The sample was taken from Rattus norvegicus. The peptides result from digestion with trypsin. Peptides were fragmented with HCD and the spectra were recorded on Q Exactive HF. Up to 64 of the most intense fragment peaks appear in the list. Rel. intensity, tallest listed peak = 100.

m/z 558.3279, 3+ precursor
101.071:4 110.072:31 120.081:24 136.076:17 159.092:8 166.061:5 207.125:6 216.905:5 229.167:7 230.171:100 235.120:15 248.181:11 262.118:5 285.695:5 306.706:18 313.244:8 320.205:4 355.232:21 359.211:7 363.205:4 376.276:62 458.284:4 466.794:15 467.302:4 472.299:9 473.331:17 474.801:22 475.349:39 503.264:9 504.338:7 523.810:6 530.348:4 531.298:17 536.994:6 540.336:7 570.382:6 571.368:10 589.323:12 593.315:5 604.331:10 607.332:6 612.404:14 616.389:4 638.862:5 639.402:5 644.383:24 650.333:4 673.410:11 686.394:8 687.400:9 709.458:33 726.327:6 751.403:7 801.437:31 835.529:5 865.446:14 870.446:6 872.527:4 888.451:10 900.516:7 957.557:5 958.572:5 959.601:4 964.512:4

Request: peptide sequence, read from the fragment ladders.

The precursor m/z of 558.3279 at charge 3+ translates to a neutral mass of 1671.962 Da.

Take water plus a proton (19.018) as the start and read the y series from the C-terminus:
y1 376.276: +357.258 = K(+229.16)
y2 475.349: +99.073 = V
y3 612.404: +137.055 = H
y4 709.458: +97.054 = P
Whole peptide (MH+) minus the last y ion: 963.51 = a gap, left open

Series: b; read from: N-terminus; start: a proton (1.007):
b 604.331: +603.324 = a gap, left open
b 751.403: +147.072 = F
b 865.446: +114.043 = N
b 964.512: +99.066 = V

Partial sequence: [gap 603.324]FNVPHVK(tmt).

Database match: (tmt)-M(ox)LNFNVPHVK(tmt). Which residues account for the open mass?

- (tmt)-M(ox)LN: calculated 603.325, observed 603.324
Its calculated mass is 1671.954 Da, and the precursor gives 1671.962.

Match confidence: 99%
Ion assignments: 230.171 (tag ion) | 376.276 (y1) | 475.349 (y2) | 709.458 (y4) | 110.072 (immonium H) | 120.081 (immonium F) | 355.232 (y4^2) | 306.706 (y3^2) | 612.404 (y3) | 865.446 (b5) | 604.331 (b3) | 687.400 (b4-CH4SO) | 751.403 (b4) | 540.336 (b3-CH4SO) | 900.516 (b6-CH4SO) | 536.994 (precursor-CH4SO^3) | 964.512 (b6)